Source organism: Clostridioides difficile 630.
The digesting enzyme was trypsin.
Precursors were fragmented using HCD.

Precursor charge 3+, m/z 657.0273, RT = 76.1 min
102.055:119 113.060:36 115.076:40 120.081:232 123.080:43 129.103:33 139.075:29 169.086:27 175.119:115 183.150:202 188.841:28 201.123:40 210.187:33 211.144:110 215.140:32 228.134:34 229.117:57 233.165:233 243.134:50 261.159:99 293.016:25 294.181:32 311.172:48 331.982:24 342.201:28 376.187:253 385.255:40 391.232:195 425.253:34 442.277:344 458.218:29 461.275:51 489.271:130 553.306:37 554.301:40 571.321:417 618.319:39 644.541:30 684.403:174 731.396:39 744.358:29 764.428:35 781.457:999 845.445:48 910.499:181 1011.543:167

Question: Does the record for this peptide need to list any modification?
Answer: Nope.

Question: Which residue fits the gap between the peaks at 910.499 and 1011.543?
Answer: The spacing of 101.044 matches threonine (T), whose residue mass is 101.048.

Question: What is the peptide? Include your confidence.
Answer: IFDILENLTEPIEGPIR
Estimated confidence: very strong

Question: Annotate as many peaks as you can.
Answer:
781.46 y7+
571.32 y5+
442.28 y4+
376.19 b3+
233.17 a2+
120.08 imm(F)
183.15 int(PI-CO)
391.23 y7++
910.50 y8+
684.40 y6+
1011.54 y9+
489.27 b4+
102.06 imm(E)
175.12 y1+
211.14 int(PI)
261.16 b2+
229.12 int(DI)
461.28 a4+
243.13 int(LE)
845.45 b7+
385.26 y3+
201.12 int(DI-CO)
731.40 b6+
553.31 y5-H2O+
764.43 y7-NH3+
228.13 int(NL)
425.25 y4-NH3+
215.14 int(LT)
342.20 int(DIL)

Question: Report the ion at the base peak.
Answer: The m/z 781.457 peak is y7+, meaning the last 7 residues (PIEGPIR), charge 1+.

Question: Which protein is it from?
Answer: YggT family protein (CD630_26210, Q182V4), residues 36 to 52.